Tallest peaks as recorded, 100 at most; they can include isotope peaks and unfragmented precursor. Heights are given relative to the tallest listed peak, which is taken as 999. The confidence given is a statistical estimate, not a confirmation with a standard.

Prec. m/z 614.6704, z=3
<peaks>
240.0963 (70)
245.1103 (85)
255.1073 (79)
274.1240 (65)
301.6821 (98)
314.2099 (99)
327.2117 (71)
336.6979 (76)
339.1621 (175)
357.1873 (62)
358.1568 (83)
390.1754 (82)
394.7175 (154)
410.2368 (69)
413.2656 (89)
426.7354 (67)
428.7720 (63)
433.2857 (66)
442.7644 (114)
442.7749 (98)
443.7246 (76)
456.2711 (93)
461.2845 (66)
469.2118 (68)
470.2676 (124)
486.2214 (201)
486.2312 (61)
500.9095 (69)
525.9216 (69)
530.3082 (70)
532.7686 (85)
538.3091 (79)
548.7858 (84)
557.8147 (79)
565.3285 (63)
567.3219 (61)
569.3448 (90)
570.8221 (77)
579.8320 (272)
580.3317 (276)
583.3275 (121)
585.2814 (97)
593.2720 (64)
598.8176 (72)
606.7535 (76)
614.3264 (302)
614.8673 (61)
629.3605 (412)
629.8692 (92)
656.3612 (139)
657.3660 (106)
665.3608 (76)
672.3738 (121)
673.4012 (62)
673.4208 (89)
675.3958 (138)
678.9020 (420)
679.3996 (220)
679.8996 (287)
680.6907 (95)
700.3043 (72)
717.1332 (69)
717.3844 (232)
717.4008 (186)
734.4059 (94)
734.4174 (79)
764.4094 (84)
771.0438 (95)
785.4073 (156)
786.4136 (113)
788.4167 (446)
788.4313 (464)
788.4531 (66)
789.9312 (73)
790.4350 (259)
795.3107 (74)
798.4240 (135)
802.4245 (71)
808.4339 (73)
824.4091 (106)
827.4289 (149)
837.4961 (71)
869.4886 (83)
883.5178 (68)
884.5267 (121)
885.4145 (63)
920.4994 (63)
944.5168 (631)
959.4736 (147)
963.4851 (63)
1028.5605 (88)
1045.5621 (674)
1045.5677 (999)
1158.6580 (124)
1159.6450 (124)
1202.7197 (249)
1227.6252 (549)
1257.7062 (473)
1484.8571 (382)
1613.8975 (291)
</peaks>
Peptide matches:
- DIEQVVITGVADIAKDR, 99%
Modifications: none
Calculated mass: 1840.9894 Da
Mass error: -0.0 ppm
Explained intensity: 40%
Bond coverage: 10 of 16
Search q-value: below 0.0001
Residues the ladder does not order: D1-I2, G9-V10, I13-R17
Fragment assignments: y5^2 (301.6821) | internal VIT (314.2099) | b3 (358.1568) | y7^2 (394.7175) | b4 (486.2214) | y11-H2O^2 (570.8221) | y11^2 (579.8320) | y11^2 13C (580.3317) | b5 (585.2814) | y12^2 (629.3605) | y13^2 (678.9020) | y13^2 13C (679.3996) | y13^2 13C2 (679.8996) | y6 (717.3844) | y14-NH3^2 (734.4174) | y7 (788.4313) | y8-H2O (869.4886) | y9 (944.5168) | y10 (1045.5621) | y11 (1158.6580) | y12 (1257.7062) | y14 (1484.8571) | y15 (1613.8975)

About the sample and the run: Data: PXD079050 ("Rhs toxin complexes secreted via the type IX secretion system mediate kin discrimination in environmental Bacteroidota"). The sample is from Chryseobacterium nematophagum. Conditions of this sample: material: culture supernatant (secreted proteins); time: overnight culture; extract: TCA precipitation. Enzyme: trypsin. MS instrument: timsTOF HT.